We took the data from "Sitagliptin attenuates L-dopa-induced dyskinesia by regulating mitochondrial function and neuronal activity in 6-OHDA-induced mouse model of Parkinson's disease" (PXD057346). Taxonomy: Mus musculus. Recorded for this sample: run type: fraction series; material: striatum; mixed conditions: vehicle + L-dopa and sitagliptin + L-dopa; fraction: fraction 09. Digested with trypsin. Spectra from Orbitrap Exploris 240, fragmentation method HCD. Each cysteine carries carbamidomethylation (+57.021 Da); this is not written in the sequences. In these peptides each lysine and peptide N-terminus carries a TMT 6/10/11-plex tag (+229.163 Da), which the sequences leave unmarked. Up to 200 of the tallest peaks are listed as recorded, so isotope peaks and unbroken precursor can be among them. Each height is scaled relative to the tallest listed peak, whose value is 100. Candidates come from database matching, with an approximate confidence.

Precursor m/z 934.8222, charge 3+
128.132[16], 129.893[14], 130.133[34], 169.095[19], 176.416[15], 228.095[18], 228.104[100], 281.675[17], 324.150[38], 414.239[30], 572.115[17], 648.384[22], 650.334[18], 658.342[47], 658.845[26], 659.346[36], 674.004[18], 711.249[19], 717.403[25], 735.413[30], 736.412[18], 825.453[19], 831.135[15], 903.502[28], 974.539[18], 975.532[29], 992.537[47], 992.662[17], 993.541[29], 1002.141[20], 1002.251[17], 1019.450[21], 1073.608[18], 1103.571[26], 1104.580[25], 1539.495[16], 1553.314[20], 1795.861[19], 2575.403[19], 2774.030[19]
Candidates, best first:
1. LFGTSPAAEVTPSPPEPAPALEAPAR (0.90)
Mods: only the fixed ones
Elemental formula: C124[13C]4H201N30[15N]O39
Theoretical neutral mass: 2801.4802 Da
Explained intensity: 50%
Bonds covered: 7 of 25
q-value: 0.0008
From protein: Rab-like protein 6 (Rabl6, Q5U3K5)
Residues: 373-398
Species: Mus musculus
Neutral mass: 2801.445 Da
Fragment annotation: 992.537 y10 | 658.342 y13(2+) | 324.150 int. PPE | 659.346 y13(2+)+2i | 130.133 reporter ion | 414.239 y4 | 735.413 b5 | 993.541 y10+i | 903.502 b7 | 1103.571 y11-H2O | 658.845 y13(2+)+i | 717.403 b5-H2O | 1104.580 y11-H2O+i | 648.384 b4 | 974.539 b8 | 736.412 b5+i | 128.132 reporter ion